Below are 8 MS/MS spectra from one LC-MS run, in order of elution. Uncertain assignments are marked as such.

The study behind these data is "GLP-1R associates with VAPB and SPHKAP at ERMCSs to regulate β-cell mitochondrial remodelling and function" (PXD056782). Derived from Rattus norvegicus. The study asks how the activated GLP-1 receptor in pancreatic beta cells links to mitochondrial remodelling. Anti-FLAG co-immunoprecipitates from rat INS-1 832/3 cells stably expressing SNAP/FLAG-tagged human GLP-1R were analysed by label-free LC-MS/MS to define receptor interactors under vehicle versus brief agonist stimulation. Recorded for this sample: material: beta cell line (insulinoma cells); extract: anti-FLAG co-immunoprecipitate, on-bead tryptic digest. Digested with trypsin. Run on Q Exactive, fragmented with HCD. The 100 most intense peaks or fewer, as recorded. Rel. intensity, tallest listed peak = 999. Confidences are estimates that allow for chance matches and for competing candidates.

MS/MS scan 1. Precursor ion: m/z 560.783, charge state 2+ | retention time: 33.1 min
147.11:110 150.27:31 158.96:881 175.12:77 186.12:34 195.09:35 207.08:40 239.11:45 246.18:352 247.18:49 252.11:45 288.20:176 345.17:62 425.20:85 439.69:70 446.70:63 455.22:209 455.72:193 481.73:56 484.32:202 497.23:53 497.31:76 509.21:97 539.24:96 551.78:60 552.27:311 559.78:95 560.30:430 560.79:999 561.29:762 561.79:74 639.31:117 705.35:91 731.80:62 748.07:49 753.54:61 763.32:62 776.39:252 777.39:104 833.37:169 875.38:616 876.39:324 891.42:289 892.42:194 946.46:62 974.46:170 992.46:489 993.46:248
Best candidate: KTDAPQPDVK plus a sodium ion in place of a proton (+21.982 Da), site not determined [90%]
Source protein: Calnexin (Canx, P35565)
Ions assigned: [(147.11, "y1"), (246.18, "y2"), (345.17, "b3"), (551.78, "parent-H2O(2+)"), (552.27, "parent-NH3(2+)"), (705.35, "y6"), (776.39, "y7"), (777.39, "y7 isotope"), (875.38, "b8"), (876.39, "b8 isotope"), (891.42, "y8"), (892.42, "y8 isotope"), (946.46, "a9"), (974.46, "b9"), (992.46, "y9"), (993.46, "y9 isotope")]

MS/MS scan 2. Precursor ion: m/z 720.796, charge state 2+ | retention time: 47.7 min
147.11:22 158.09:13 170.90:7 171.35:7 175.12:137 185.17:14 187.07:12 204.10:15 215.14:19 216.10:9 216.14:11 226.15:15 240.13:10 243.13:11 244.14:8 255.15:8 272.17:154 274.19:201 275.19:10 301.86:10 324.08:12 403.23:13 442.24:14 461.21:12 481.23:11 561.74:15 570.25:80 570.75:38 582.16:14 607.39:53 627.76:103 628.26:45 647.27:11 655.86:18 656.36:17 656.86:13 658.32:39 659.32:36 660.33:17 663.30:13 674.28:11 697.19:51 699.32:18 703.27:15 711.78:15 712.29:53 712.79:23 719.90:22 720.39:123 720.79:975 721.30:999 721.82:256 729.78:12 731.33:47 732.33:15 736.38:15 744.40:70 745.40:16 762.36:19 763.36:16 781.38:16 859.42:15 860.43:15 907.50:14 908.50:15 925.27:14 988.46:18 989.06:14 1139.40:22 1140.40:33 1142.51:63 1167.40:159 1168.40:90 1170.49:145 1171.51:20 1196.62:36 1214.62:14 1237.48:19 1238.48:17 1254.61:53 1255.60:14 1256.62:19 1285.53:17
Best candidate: GEDEEDNNLEVR, carrying a sodium ion in place of a proton (+21.982 Da) at an undetermined site [90%]
Source protein: Dolichyl-diphosphooligosaccharide--protein glycosyltransferase subunit 1 (Rpn1, P07153)
Ions assigned: [(158.09, "y1-NH3"), (175.12, "y1"), (187.07, "b2"), (215.14, "internal-LE-CO"), (243.13, "internal-LE"), (274.19, "y2"), (275.19, "y2 isotope"), (324.08, "b3"), (403.23, "y3"), (582.16, "b5"), (627.76, "y10(2+)"), (628.26, "y10(2+) isotope"), (697.19, "b6"), (711.78, "parent-H2O(2+)"), (712.29, "parent-NH3(2+)"), (712.79, "parent-NH3(2+) isotope"), (720.79, "parent(2+)"), (721.30, "parent(2+) isotope"), (744.40, "y6"), (859.42, "y7"), (860.43, "y7 isotope"), (925.27, "b8"), (988.46, "y8"), (1167.40, "b10"), (1168.40, "b10 isotope"), (1237.48, "y10-NH3"), (1238.48, "y10-NH3 isotope")]

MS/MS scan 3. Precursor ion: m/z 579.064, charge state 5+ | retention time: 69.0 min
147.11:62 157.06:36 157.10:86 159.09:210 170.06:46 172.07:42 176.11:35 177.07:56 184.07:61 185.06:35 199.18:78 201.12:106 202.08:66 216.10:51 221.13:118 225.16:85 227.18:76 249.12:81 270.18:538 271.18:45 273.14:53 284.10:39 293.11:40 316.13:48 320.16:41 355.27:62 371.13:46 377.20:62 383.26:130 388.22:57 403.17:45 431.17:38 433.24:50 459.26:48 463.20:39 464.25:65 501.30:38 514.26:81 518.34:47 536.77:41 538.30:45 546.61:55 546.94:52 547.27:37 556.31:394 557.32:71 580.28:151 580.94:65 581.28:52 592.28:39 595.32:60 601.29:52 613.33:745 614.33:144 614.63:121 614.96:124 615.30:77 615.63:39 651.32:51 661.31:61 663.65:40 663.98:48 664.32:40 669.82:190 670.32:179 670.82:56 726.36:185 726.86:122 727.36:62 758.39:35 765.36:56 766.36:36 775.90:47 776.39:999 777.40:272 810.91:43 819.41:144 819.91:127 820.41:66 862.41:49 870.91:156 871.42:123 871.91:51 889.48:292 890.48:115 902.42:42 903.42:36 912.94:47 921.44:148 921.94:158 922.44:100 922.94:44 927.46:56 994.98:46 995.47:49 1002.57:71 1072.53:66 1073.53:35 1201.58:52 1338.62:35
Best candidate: no confident match

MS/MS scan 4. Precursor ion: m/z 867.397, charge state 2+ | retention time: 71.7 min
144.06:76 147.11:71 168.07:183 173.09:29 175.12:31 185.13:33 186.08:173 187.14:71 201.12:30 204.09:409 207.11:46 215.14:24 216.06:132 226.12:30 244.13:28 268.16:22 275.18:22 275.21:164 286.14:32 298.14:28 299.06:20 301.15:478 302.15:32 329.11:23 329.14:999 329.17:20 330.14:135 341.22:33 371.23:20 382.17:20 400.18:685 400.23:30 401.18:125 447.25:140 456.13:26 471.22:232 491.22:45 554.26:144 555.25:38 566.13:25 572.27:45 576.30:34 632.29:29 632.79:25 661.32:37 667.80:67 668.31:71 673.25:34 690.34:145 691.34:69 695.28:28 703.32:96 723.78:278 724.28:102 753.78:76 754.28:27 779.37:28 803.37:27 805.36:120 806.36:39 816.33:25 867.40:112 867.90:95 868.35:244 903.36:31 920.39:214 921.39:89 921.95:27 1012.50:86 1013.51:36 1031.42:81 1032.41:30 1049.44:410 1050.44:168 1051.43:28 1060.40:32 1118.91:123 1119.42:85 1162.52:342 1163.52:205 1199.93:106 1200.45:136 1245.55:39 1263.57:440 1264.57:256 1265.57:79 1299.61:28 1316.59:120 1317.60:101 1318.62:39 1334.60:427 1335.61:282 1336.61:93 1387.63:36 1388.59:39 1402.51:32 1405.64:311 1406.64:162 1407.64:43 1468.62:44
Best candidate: [Carbamyl]-GDIAATLEDDNEGDKK [90%]
Mods: carbamylation on the N-terminus
Backbone bonds with an ion: 13 of 15
Ions assigned: [(147.11, "y1"), (173.09, "internal-AT"), (185.13, "internal-IA"), (187.14, "internal-TL-CO"), (215.14, "internal-TL"), (216.06, "b2"), (244.13, "internal-DK"), (275.21, "y2"), (301.15, "a3"), (302.15, "a3 isotope"), (329.14, "b3"), (330.14, "b3 isotope"), (382.17, "b4-H2O"), (400.18, "b4"), (401.18, "b4 isotope"), (447.25, "y4"), (471.22, "b5"), (554.26, "b6-H2O"), (572.27, "b6"), (576.30, "y5"), (632.29, "y11(2+)"), (632.79, "y11(2+) isotope"), (667.80, "y12(2+)"), (668.31, "y12(2+) isotope"), (690.34, "y6"), (691.34, "y6 isotope"), (703.32, "y13(2+)"), (805.36, "y7"), (806.36, "y7 isotope"), (867.40, "parent(2+)"), (867.90, "parent(2+) isotope"), (903.36, "y8-NH3"), (920.39, "y8"), (921.39, "y8 isotope"), (1031.42, "y9-H2O"), (1032.41, "y9-NH3"), (1049.44, "y9"), (1050.44, "y9 isotope"), (1162.52, "y10"), (1163.52, "y10 isotope"), (1245.55, "y11-H2O"), (1263.57, "y11"), (1264.57, "y11 isotope"), (1265.57, "y11 2nd isotope"), (1316.59, "y12-H2O"), (1317.60, "y12-H2O isotope"), (1334.60, "y12"), (1335.61, "y12 isotope"), (1336.61, "y12 2nd isotope"), (1387.63, "y13-H2O"), (1405.64, "y13"), (1406.64, "y13 isotope"), (1407.64, "y13 2nd isotope")]

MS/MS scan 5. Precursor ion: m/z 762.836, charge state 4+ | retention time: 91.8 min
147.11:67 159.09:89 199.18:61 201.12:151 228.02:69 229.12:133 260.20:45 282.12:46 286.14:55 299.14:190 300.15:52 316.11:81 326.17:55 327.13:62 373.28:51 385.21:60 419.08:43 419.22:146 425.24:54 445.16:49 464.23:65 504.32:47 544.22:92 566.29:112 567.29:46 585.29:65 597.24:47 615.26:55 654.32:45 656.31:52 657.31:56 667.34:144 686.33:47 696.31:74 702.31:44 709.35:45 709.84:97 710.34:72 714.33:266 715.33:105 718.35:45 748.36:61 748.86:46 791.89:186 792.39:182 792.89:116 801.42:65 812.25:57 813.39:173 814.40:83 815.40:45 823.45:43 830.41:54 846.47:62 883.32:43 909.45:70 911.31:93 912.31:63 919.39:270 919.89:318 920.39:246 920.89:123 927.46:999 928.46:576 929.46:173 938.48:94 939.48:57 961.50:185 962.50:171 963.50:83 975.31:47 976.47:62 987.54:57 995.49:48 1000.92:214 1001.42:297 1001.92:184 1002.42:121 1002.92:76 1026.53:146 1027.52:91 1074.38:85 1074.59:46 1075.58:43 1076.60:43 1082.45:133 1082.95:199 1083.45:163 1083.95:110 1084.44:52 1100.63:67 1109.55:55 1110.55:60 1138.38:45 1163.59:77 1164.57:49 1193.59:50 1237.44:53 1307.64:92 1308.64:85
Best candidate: unknown

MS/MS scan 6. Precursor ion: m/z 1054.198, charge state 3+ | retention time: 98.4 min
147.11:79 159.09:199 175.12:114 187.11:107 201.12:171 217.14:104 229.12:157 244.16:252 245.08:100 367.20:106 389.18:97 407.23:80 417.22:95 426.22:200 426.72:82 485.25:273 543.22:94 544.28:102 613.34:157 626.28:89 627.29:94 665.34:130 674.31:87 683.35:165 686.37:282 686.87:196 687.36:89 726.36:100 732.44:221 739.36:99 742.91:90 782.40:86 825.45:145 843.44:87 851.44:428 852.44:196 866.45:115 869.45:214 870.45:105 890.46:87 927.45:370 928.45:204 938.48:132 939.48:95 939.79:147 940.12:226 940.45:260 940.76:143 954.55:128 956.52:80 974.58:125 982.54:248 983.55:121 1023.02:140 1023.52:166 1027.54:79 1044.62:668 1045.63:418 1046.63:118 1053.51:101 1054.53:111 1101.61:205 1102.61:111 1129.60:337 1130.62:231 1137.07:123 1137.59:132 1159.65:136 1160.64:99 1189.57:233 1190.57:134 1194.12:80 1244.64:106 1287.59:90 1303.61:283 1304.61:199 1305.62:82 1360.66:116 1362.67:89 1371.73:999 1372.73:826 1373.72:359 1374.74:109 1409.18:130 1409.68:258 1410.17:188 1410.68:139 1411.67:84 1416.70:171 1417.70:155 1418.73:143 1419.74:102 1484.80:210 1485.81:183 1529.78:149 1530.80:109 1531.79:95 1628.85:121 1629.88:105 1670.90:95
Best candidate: VSIDEETLEVGDCVSVIPDDPSKPLYLAR as its M+1 isotope [90%]
Mods: none
Backbone bonds with an ion: 11 of 28
Source protein: DNA (cytosine-5)-methyltransferase 1 (Dnmt1, Q9Z330)
Ions assigned: [(175.12, "y1"), (187.11, "b2"), (389.18, "internal-CVSV"), (686.37, "y12(2+)"), (686.87, "y12(2+) isotope"), (687.36, "y12(2+) 2nd isotope"), (732.44, "y6"), (742.91, "y13(2+)"), (1023.02, "y19(2+)"), (1023.52, "y19(2+) isotope"), (1044.62, "y9"), (1045.63, "y9 isotope"), (1046.63, "y9 2nd isotope"), (1137.07, "y21(2+)"), (1159.65, "y10"), (1287.59, "b12"), (1371.73, "y12"), (1372.73, "y12 isotope"), (1373.72, "y12 2nd isotope"), (1374.74, "y12 3rd isotope"), (1484.80, "y13"), (1485.81, "y13 isotope"), (1670.90, "y15")]

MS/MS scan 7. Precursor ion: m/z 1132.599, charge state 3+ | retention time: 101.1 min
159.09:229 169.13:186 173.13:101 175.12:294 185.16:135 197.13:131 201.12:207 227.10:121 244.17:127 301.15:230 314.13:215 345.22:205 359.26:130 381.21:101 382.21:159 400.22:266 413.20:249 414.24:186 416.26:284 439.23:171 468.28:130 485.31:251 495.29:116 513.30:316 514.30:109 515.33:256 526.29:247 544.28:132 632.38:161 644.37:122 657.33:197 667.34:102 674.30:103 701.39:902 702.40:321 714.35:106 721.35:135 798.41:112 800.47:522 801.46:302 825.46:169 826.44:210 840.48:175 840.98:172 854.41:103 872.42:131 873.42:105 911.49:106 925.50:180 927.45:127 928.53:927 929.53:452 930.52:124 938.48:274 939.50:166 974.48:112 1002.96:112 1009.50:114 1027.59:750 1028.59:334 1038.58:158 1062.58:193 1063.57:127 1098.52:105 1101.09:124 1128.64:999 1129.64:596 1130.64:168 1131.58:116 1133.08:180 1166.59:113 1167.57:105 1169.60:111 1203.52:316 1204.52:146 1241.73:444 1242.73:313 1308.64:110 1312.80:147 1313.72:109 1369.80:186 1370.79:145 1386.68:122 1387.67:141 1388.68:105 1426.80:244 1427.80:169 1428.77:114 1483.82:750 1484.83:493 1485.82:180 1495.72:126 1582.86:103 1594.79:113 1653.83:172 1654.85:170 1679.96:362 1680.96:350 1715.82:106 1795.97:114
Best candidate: VLSGGVPTDVLMGSASEDPVGGGALTVQVGEVAAVR as its M+1 isotope [90%]
Mods: none
Backbone bonds with an ion: 22 of 35
Source protein: Senataxin (Setx, A0A8I5ZYQ6)
Ions assigned: [(169.13, "internal-VP-CO"), (173.13, "internal-LS-CO"), (175.12, "y1"), (185.16, "a2"), (197.13, "internal-VP"), (201.12, "internal-LS"), (301.15, "internal-SGGV"), (314.13, "internal-PTD"), (345.22, "y3"), (413.20, "internal-VPTD"), (414.24, "b5"), (416.26, "y4"), (439.23, "internal-PVGGGA"), (485.31, "a6"), (495.29, "b6-H2O"), (513.30, "b6"), (514.30, "b6 isotope"), (515.33, "y5"), (526.29, "internal-PTDVL"), (644.37, "y6"), (657.33, "internal-PTDVLM"), (701.39, "y7"), (702.40, "y7 isotope"), (800.47, "y8"), (826.44, "b9"), (840.48, "y18(2+)"), (840.98, "y18(2+) isotope"), (911.49, "y9-NH3"), (925.50, "b10"), (928.53, "y9"), (929.53, "y9 isotope"), (930.52, "y9 2nd isotope"), (1027.59, "y10"), (1028.59, "y10 isotope"), (1038.58, "b11"), (1128.64, "y11"), (1129.64, "y11 isotope"), (1130.64, "y11 2nd isotope"), (1169.60, "b12"), (1241.73, "y12"), (1242.73, "y12 isotope"), (1369.80, "y14"), (1426.80, "y15"), (1427.80, "y15 isotope"), (1483.82, "y16"), (1484.83, "y16 isotope"), (1582.86, "y17"), (1679.96, "y18"), (1680.96, "y18 isotope"), (1715.82, "b18")]

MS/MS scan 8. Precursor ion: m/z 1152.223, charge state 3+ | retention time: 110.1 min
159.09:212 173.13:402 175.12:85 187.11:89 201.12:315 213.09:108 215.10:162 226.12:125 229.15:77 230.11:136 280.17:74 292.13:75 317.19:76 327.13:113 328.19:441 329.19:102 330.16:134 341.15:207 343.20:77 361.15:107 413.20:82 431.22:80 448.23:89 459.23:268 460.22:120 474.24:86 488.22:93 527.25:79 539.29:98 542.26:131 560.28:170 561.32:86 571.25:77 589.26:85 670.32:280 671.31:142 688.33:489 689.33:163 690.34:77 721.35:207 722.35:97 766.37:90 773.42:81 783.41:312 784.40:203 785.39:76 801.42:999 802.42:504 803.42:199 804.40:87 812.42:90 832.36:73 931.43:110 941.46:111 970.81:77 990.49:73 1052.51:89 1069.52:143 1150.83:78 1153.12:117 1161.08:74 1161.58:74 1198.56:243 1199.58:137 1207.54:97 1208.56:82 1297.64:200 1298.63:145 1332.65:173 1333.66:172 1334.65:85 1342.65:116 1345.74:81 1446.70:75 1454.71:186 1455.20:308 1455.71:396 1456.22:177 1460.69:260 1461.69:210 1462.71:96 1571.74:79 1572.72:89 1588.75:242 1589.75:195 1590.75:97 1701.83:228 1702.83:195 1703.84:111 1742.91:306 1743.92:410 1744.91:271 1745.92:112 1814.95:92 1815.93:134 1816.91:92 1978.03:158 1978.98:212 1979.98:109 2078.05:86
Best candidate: TVETNPQDFTGWVYLLQYVEQENHLMAAR as its M+2 isotope [90%]
Mods: none
Backbone bonds with an ion: 16 of 28
Source protein: Pre-mRNA-processing factor 39 (Prpf39, D4A5S9)
Ions assigned: [(159.09, "Imm-W"), (173.13, "a2"), (175.12, "y1"), (201.12, "b2"), (317.19, "y3"), (330.16, "b3"), (341.15, "internal-PQD"), (413.20, "b4-H2O"), (431.22, "b4"), (448.23, "y4"), (488.22, "internal-PQDF"), (527.25, "b5-H2O"), (561.32, "y5"), (589.26, "internal-PQDFT"), (812.42, "y7"), (941.46, "y8"), (1069.52, "y9"), (1198.56, "y10"), (1297.64, "y11"), (1298.63, "y11 isotope"), (1454.71, "y24(2+)"), (1455.20, "y24(2+) isotope"), (1455.71, "y24(2+) 2nd isotope"), (1456.22, "y24(2+) 3rd isotope"), (1460.69, "y12"), (1461.69, "y12 isotope"), (1462.71, "y12 2nd isotope"), (1571.74, "y13-NH3"), (1588.75, "y13"), (1589.75, "y13 isotope"), (1590.75, "y13 2nd isotope"), (1701.83, "y14"), (1702.83, "y14 isotope"), (1703.84, "y14 2nd isotope")]